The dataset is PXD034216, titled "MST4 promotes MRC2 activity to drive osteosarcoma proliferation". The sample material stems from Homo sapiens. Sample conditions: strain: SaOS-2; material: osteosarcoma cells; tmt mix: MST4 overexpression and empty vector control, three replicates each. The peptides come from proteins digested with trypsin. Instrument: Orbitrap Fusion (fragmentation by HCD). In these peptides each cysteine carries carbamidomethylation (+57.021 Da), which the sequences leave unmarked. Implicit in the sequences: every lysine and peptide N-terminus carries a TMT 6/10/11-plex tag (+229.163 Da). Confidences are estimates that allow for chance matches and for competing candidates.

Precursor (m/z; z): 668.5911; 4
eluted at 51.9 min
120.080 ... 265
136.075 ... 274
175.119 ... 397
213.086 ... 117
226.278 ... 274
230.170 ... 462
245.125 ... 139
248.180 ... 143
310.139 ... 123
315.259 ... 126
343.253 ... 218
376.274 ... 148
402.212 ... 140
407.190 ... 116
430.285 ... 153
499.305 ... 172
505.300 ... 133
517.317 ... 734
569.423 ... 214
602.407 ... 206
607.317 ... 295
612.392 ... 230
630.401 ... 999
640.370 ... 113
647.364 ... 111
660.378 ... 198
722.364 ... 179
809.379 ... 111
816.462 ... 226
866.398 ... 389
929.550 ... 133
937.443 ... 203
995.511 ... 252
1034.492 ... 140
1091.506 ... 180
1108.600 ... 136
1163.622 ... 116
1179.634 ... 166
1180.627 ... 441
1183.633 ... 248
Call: TVSLPPPDLGTGTDGPAGSDTSPFR, 90%
PTMs: only the fixed ones; Elemental formula: C113[13C]4H184N29[15N]O41; Explained intensity: 59%; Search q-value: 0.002; Source protein: tRNA (adenine(58)-N(1))-methyltransferase catalytic subunit TRMT61A (TRMT61A, Q96FX7); Protein positions: 242-266; Protein's organism: Homo sapiens
Annotated peaks: 120.080 -> F immonium, 175.119 -> y1, 213.086 -> internal PD, 230.170 -> whole tag, 245.125 -> y4-NH3++, 310.139 -> internal PPD, 402.212 -> y3-NH3, 407.190 -> internal PPPD, 430.285 -> b2, 499.305 -> b3-H2O, 517.317 -> b3, 602.407 -> a4, 607.317 -> y5, 612.392 -> b4-H2O, 630.401 -> b4, 809.379 -> y7, 866.398 -> y8, 937.443 -> y9, 1034.492 -> y10, 1091.506 -> y11